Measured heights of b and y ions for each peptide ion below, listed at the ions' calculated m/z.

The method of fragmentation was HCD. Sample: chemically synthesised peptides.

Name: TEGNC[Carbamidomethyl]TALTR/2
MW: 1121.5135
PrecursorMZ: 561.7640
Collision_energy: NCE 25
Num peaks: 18
175.119 5 y1
231.098 52 b2
276.167 12 y2
288.119 7 b3
361.187 3 y6^2
389.251 10 y3
402.162 8 b4
418.208 2 y7^2
446.719 6 y8^2
460.288 11 y4
511.240 7 y9^2
561.336 19 y5
562.193 2 b5
721.366 19 y6
835.409 11 y7
847.361 1 b8
892.431 100 y8
1021.473 2 y9

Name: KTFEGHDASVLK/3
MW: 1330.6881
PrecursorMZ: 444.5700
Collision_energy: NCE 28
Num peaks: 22
147.113 66 y1
260.197 29 y2
350.674 14 b6^2
359.265 6 y3
385.214 8 y7^2
408.188 13 b7^2
413.725 22 y8^2
443.706 8 b8^2
446.297 11 y4
487.222 38 b9^2
517.334 21 y5
536.757 15 b10^2
551.780 49 y10^2
563.282 7 b5
593.299 21 b11^2
602.304 100 y11^2
632.361 39 y6
769.420 11 y7
826.442 21 y8
955.484 32 y9
973.437 6 b9
1072.506 6 b10

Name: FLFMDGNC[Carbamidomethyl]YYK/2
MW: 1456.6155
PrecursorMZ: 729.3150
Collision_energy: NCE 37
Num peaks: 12
147.113 21 y1
261.160 100 b2
310.176 29 y2
408.228 7 b3
473.239 22 y3
633.270 26 y4
747.313 7 y5
804.334 46 y6
919.361 54 y7
1050.402 38 y8
1197.470 32 y9
1310.554 2 y10

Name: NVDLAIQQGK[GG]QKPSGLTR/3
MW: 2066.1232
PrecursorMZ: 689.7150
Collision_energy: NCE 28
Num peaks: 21
175.119 2 y1
214.119 19 b2
329.146 17 b3
442.230 6 b4
513.267 8 b5
564.828 2 y9^2
593.339 9 y10^2
626.351 3 b6
630.357 19 y6
657.368 12 y11^2
721.397 23 y12^2
758.452 3 y7
777.939 40 y13^2
813.458 51 y14^2
870.000 24 y15^2
886.510 3 y8
927.513 100 y16^2
977.047 1 y17^2
1185.670 4 y10
1313.728 2 y11
1441.787 2 y12

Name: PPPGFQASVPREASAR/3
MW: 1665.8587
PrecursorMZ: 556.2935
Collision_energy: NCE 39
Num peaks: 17
175.119 13 y1
195.113 4 b2
393.714 4 y7^2
404.225 6 y4
443.249 1 y8^2
486.765 5 y9^2
522.283 13 y10^2
533.268 3 y5
586.313 14 y11^2
659.847 16 y12^2
688.357 50 y13^2
689.369 6 y6
736.884 100 y14^2
785.410 14 y15^2
786.422 5 y7
972.522 1 y9
1043.559 1 y10

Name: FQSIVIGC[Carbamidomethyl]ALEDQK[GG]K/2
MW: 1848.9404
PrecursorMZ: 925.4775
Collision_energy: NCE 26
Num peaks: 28
147.113 2 y1
276.134 23 b2
363.166 14 b3
389.251 4 y2
476.250 11 b4
517.309 9 y3
575.319 18 b5
632.336 11 y4
638.322 5 y10^2
687.856 4 y11^2
688.403 10 b6
744.398 3 y12^2
745.424 2 b7
761.379 12 y5
787.914 19 y13^2
852.425 2 b14^2
874.463 10 y6
905.455 2 b8
945.500 14 y7
976.492 3 b9
1089.576 2 b10
1105.531 15 y8
1162.552 100 y9
1275.636 63 y10
1333.646 3 b12
1374.705 36 y11
1487.789 6 y12
1574.821 15 y13